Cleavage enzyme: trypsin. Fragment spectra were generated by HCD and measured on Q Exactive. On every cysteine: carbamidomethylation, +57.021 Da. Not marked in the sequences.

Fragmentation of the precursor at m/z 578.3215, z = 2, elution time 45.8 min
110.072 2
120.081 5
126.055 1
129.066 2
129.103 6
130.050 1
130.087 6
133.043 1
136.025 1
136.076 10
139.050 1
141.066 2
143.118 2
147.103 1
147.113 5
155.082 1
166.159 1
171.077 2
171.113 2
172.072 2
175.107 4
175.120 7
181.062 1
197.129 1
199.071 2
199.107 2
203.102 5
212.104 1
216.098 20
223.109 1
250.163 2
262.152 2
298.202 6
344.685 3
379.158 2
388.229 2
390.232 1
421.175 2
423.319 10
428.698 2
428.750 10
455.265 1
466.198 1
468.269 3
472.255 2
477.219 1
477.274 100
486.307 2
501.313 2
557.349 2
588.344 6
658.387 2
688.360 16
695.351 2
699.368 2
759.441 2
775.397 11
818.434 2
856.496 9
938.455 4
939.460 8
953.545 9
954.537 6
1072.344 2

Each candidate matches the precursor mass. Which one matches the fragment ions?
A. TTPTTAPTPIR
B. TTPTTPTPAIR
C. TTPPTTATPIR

The answer is C, TTPPTTATPIR. Ion types: b and y; matched: 7 for A, 7 for B and 10 for C.

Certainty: 0.99
Annotated peaks: int(TP-CO) (171.113), a2 (175.107), y1 (175.120), int(TP) (199.107), b2 (203.102), y8^2 (428.750), y9-H2O^2 (468.269), y9^2 (477.274), y4 (486.307), y5 (557.349), y6 (658.387), y7 (759.441), y8 (856.496), y9 (953.545)